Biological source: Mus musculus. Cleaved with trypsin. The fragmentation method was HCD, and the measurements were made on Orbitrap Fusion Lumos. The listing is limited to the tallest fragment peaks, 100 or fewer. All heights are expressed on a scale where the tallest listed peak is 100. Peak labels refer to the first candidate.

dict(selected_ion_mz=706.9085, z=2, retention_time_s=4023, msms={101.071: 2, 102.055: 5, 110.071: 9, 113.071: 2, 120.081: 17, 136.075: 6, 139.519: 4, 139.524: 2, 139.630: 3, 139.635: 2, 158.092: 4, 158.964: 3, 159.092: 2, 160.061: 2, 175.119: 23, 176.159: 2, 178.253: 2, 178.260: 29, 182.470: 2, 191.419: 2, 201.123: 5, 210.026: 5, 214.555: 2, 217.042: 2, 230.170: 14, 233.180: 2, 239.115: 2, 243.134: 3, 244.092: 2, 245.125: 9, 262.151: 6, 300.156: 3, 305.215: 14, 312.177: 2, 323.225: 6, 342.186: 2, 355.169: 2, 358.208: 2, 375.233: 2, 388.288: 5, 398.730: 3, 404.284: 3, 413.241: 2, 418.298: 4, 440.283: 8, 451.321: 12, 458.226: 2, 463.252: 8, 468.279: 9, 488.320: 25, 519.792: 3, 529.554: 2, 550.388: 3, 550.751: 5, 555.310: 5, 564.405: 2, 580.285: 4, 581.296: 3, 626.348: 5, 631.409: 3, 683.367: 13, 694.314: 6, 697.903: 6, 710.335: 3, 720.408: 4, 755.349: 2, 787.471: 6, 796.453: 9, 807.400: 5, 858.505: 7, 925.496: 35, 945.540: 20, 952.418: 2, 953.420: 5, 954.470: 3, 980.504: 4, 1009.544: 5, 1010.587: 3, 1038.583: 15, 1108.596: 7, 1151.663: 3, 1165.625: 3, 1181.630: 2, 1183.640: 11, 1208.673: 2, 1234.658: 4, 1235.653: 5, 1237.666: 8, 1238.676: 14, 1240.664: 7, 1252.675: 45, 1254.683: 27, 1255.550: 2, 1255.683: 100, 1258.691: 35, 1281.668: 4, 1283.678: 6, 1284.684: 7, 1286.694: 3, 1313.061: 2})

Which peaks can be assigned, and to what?
b6	925.50
y4	488.32
y1	175.12
y9	945.54
b7	1038.58
cleaved tag	305.22
b4	683.37
b1	468.28
y2-NH3	245.13
b5	796.45
a1	440.28
y8	858.51
imm(Y)	136.08
y2	262.15
p-H2O 2+	697.90
y7	787.47
b3	626.35
imm(E)	102.06
b2	555.31
y1-NH3	158.09
internal-GLE	300.16
a7	1010.59
b8	1151.66
y3	375.23
y3-NH3	358.21
internal-GLEL	413.24

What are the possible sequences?
(tmtpro)-YSAGLELLSR
Estimated confidence: 0.99

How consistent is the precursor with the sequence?
Error in ppm: +2.0 (calculated m/z 706.9071).

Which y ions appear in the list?
y1, y2, y3, y4, y7, y8 and y9.